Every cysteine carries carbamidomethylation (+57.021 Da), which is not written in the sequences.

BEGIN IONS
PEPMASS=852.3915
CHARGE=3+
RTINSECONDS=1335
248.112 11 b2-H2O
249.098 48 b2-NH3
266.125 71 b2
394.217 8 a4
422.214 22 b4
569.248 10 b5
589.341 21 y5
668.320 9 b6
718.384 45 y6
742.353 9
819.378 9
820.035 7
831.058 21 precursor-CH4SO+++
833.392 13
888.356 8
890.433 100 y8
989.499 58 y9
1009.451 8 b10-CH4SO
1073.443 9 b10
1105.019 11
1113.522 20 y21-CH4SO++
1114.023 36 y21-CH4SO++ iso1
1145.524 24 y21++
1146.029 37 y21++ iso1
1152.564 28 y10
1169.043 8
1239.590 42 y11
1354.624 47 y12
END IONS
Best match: HQGVM[Oxidation]VGM[Dioxidation]GQKDSYVGDEAQSKR
Conf.: fairly high, 85%
Not ruled out: none close
PTMs: oxidation on M5 and dioxidation on M8; Calculated monoisotopic mass: 2554.1540 Da; Error: -0.5 ppm; Explained intensity: 91%; Observed mass: 2554.153 Da; Order not fixed by the main ion series: H1-Q2, G3-V4, G7-Q10, G16-D17, A19-R23

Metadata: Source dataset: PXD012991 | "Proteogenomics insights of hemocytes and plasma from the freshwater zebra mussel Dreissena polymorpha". Species of origin: Dreissena polymorpha. The proteins were cleaved with trypsin. The instrument was Q Exactive.